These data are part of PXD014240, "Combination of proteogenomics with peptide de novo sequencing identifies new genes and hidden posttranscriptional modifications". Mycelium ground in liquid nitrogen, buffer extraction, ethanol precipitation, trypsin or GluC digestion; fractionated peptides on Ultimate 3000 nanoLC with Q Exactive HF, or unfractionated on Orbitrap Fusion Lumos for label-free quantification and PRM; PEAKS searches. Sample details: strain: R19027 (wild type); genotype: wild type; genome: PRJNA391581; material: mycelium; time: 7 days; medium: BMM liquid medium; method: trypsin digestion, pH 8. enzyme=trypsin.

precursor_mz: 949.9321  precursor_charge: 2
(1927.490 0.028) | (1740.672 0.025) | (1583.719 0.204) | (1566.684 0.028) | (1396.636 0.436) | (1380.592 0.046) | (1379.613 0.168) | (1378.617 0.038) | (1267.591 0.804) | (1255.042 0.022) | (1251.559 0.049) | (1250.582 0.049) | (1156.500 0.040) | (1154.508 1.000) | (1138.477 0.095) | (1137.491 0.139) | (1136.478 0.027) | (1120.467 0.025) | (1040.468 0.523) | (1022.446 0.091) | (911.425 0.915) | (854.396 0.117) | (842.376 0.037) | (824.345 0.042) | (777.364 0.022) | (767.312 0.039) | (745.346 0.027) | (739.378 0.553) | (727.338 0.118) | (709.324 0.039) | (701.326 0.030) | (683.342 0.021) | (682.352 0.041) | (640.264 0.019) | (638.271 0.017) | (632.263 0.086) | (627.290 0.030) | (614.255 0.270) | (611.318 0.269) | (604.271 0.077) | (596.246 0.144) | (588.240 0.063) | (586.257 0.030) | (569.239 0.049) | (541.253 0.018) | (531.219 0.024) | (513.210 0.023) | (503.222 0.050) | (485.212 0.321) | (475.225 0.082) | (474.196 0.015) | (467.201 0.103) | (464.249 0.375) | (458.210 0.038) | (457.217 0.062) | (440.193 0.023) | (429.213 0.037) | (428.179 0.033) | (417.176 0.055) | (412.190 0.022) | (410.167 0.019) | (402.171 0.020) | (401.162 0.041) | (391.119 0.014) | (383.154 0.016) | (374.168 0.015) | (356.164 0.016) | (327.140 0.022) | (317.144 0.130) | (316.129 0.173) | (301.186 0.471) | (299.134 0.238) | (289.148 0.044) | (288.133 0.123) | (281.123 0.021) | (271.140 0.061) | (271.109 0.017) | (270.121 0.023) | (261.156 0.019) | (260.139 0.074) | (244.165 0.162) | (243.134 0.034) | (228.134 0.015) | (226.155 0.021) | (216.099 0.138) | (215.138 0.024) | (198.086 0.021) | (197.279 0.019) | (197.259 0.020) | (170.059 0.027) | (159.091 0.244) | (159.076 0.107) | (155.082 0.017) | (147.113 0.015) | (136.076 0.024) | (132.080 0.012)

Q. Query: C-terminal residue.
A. K = lysine.

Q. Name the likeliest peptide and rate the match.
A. TGGTWELNEGDGAFYGPK
Confidence in the match: confident
Other candidates: none

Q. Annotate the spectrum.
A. 136.08 (Imm-Y); 147.11 (y1); 155.08 (GP internal); 159.08 (b2); 159.09 (Imm-W); 198.09 (b3-H2O); 215.14 (EL-CO internal); 216.10 (b3); 226.16 (y2-H2O); 228.13 (LN internal); 243.13 (EL internal); 244.17 (y2); 260.14 (TW-CO internal); 270.12 (TW-H2O internal); 288.13 (TW internal); 289.15 (a4); 299.13 (b4-H2O); 301.19 (y3); 316.13 (WE internal); 317.14 (b4); 417.18 (TWE internal); 429.21 (WEL internal); 464.25 (y4); 474.20 (GTWE internal); 475.23 (a5); 485.21 (b5-H2O); 503.22 (b5); 569.24 (y11-NH3(2+)); 604.27 (a6); 611.32 (y5); 614.26 (b6-H2O); 632.26 (b6); 682.35 (y6); 727.34 (b7-H2O); 739.38 (y7); 745.35 (b7); 842.38 (y15(2+)); 854.40 (y8); 911.43 (y9); 1022.45 (y10-H2O); 1040.47 (y10); 1137.49 (y11-NH3); 1154.51 (y11); 1250.58 (y12-NH3); 1267.59 (y12); 1378.62 (y13-H2O); 1379.61 (y13-NH3); 1396.64 (y13)

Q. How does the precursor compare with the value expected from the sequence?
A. With a calculated m/z of 949.9314, the error comes to +0.7 ppm.

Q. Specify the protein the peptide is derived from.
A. threonine--tRNA ligase (SMACR_03505, A0A8S8ZFC1), residues 529 to 546.